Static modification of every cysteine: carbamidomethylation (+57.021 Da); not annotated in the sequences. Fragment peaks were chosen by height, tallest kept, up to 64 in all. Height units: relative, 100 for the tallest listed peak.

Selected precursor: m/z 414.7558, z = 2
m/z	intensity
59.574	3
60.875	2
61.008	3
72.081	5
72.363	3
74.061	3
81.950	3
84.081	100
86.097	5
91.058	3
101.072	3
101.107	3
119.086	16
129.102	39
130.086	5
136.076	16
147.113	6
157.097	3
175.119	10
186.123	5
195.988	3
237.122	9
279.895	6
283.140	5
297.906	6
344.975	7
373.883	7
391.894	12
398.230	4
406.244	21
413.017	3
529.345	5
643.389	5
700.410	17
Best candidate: KGNLQIR 98%
Modifications: none; Calculated mass: 827.4977 Da; Mass error: -0.8 ppm; Bonds covered: 4 of 6; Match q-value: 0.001; Protein match: Lon protease (lon, A0ABM5LZH6); Location: 517-523; Protein's organism: Bacillus atrophaeus
Assignments: 84.081: immonium K-17; 86.097: immonium L/I; 101.072: immonium Q; 101.107: a1; 175.119: y1; 186.123: b2; 283.140: b3-17; 406.244: p-17(2+); 529.345: y4; 643.389: y5; 700.410: y6

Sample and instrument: Material from Bacillus atrophaeus ATCC 9372 was analysed. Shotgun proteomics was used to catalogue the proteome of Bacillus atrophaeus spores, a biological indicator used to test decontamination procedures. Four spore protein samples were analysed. Experimental condition: strain: ATCC 9372; material: spores; extract: SDS-PAGE single band, trypsin digest. Cleavage enzyme: trypsin. The instrument used was Q Exactive HF.